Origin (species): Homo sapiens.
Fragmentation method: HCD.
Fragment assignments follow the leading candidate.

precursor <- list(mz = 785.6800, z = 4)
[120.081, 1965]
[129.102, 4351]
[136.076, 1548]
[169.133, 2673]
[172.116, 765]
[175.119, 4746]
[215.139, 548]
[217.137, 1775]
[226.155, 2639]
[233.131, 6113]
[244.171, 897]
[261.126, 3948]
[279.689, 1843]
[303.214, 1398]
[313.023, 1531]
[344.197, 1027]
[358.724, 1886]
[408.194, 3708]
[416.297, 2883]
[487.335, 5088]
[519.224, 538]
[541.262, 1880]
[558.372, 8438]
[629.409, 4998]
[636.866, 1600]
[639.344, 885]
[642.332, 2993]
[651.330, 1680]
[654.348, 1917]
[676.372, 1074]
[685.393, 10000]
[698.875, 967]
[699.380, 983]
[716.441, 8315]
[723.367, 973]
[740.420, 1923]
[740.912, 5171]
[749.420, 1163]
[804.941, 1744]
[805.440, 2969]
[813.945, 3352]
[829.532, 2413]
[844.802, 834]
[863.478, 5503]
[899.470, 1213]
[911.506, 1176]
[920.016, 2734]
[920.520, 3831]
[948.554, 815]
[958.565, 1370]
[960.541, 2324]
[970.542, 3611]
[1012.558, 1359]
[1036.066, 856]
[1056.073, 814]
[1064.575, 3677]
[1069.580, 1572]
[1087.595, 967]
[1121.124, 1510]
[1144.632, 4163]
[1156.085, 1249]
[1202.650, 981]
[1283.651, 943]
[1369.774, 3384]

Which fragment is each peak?
120.081	immonium F
136.076	immonium Y
175.119	y1
215.139	int(TL)
226.155	int(PK)
233.131	a2
244.171	y4^2
261.126	b2
279.689	y5^2
303.214	y2
344.197	b3-CH4SO
358.724	y7^2
408.194	b3
416.297	y3
487.335	y4
541.262	int(PKGEE)
558.372	y5
629.409	y6
636.866	y12^2
642.332	b11-H2O^2
651.330	b11^2
654.348	int(PKGEEL)
685.393	y13^2
698.875	b12-H2O^2
699.380	b12-H2O^2 13C
716.441	y7
740.420	y14-H2O^2
740.912	y14-NH3^2
749.420	y14^2
804.941	y15-H2O^2
805.440	y15-NH3^2
813.945	y15^2
829.532	y8
844.802	y23^3
863.478	y16^2
899.470	b7
911.506	y25^3
920.016	y17^2
920.520	y17^2 13C
948.554	b8-CH4SO
958.565	y9
970.542	y18^2
1012.558	b8
1036.066	y19^2
1056.073	y20-NH3^2
1064.575	y20^2
1069.580	b9
1121.124	y21^2
1144.632	y11
1156.085	b20^2
1202.650	y22^2
1283.651	b11-H2O
1369.774	y13

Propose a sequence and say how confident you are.
1) M[Oxidation]LFSLKYLGMTLVEQPKGEELSAAAIKR - 99%

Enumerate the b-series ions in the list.
b2, b3, b7, b8, b9, b11 and b20.

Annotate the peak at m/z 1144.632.
The identity of the m/z 1144.632 peak is y11: the last 11 residues (GEELSAAAIKR), charge 1+.

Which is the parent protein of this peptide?
Low density lipoprotein receptor adapter protein 1 (LDLRAP1, Q5SW96), residues 46 to 73.

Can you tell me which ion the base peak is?
The peak at m/z 685.393 belongs to y13^2, i.e. the last 13 residues (PKGEELSAAAIKR), charge 2+.